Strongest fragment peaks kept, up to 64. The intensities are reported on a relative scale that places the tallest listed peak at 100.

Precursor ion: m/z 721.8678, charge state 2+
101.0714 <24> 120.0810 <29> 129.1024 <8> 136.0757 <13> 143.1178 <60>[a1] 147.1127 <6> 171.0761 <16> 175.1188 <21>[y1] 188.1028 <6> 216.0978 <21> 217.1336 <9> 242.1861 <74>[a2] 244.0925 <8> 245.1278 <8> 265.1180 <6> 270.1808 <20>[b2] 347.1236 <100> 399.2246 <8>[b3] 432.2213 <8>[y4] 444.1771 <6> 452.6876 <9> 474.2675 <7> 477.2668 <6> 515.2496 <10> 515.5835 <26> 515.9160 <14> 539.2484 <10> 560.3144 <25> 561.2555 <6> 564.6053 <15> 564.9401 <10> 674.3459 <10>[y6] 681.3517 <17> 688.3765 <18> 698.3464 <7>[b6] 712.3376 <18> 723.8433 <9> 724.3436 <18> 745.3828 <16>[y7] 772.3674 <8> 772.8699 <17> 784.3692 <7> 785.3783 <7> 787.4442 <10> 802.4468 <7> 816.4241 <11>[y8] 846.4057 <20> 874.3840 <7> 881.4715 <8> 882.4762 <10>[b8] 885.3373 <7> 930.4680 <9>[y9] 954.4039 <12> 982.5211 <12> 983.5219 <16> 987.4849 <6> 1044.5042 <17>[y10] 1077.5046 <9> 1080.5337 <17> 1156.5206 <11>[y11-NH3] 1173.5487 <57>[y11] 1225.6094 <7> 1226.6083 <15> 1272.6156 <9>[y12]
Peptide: [Carbamidomethyl]-LVENNAALEAADR, probability 80%

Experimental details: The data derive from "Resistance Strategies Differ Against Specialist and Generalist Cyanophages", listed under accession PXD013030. Conditions of this sample: organism: Synechococcus; treatment: uninfected. Digestion was done with trypsin. The measurements used Q Exactive as the mass spectrometer and HCD for fragmentation.